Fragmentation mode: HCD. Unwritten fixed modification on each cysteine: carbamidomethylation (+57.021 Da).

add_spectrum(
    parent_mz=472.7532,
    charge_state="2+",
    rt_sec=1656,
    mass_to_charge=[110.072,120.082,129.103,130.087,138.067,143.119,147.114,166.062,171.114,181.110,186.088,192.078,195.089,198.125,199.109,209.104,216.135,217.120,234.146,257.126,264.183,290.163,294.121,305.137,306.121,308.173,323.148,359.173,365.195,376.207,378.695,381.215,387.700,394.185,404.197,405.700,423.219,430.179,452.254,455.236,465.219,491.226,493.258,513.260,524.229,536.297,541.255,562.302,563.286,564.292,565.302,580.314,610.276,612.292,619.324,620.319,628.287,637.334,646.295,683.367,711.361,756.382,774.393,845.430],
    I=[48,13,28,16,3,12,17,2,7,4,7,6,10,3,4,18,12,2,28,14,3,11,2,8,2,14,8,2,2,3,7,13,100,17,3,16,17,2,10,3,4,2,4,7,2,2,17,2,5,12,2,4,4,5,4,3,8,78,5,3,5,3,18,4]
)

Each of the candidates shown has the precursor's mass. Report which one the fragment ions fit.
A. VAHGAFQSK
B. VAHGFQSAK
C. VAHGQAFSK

C, peptide VAHGQAFSK. Totals of matched b and y ions: 12 for A, 11 for B and 16 for C.

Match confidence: confident
Peak labels: 110.072 is Imm-H, 120.082 is Imm-F, 129.103 is y1-H2O, 130.087 is y1-NH3, 143.119 is a2, 147.114 is y1, 171.114 is b2, 181.110 is int. AH-CO, 186.088 is int. GQ, 195.089 is int. HG, 209.104 is int. AH, 216.135 is y2-H2O, 217.120 is y2-NH3, 234.146 is y2, 257.126 is int. GQA, 290.163 is b3-H2O, 308.173 is b3, 323.148 is int. HGQ, 365.195 is b4, 378.695 is y7-H2O++, 381.215 is y3, 387.700 is y7++, 394.185 is int. AHGQ, 404.197 is int. GQAF, 423.219 is y8++, 452.254 is y4, 493.258 is b5, 536.297 is a6, 562.302 is y5-H2O, 563.286 is y5-NH3, 564.292 is b6, 580.314 is y5, 619.324 is y6-H2O, 637.334 is y6, 683.367 is a7, 711.361 is b7, 756.382 is y7-H2O, 774.393 is y7, 845.430 is y8